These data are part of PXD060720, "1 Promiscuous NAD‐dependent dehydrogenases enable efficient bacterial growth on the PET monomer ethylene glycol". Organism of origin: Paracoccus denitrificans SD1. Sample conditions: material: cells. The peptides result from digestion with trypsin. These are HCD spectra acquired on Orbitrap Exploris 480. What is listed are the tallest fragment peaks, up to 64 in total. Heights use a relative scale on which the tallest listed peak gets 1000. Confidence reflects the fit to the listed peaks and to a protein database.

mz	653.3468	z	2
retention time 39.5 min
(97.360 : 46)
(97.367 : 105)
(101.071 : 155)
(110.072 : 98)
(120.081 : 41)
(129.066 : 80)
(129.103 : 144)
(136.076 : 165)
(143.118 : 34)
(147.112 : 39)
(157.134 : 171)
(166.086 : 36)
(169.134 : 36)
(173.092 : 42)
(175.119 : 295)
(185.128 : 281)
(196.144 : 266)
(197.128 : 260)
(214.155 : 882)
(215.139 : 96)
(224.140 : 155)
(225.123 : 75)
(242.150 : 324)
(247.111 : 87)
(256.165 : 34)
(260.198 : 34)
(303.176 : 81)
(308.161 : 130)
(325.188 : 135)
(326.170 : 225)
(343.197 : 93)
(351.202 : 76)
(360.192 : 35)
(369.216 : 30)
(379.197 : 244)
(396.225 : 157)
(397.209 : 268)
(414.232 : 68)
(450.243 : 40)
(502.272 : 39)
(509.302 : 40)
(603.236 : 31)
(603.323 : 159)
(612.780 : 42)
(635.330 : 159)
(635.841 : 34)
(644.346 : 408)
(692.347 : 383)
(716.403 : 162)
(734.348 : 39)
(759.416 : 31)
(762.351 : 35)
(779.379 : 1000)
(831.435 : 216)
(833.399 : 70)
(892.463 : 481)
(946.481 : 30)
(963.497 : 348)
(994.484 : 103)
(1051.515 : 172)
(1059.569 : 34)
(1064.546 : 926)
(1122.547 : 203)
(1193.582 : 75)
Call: QITALSGGQFQR
Estimated probability: 99%
Monoisotopic mass: 1304.6837 Da
Cleavages seen: 9 of 11
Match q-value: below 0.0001
Organism: Paracoccus denitrificans
Order not fixed by the main ion series: Q1-I2, G8-Q9
Fragment annotation:
175.119	y(1)
303.176	y(2)
450.243	y(3)
635.330	y(5)
692.347	y(6)
779.379	y(7)
892.463	y(8)
963.497	y(9)
1064.546	y(10)
242.150	b(2)
343.197	b(3)
414.232	b(4)
762.351	y(7)-NH3
946.481	y(9)-NH3
224.140	b(2)-H2O
225.123	b(2)-NH3
325.188	b(3)-H2O
326.170	b(3)-NH3
396.225	b(4)-H2O
397.209	b(4)-NH3
509.302	b(5)-H2O
101.071	a(1)
214.155	a(2)
644.346	p-H2O++
157.134	AL-CO internal
173.092	TA internal
185.128	AL internal
197.128	IT-H2O internal
215.139	IT internal
120.081	imm F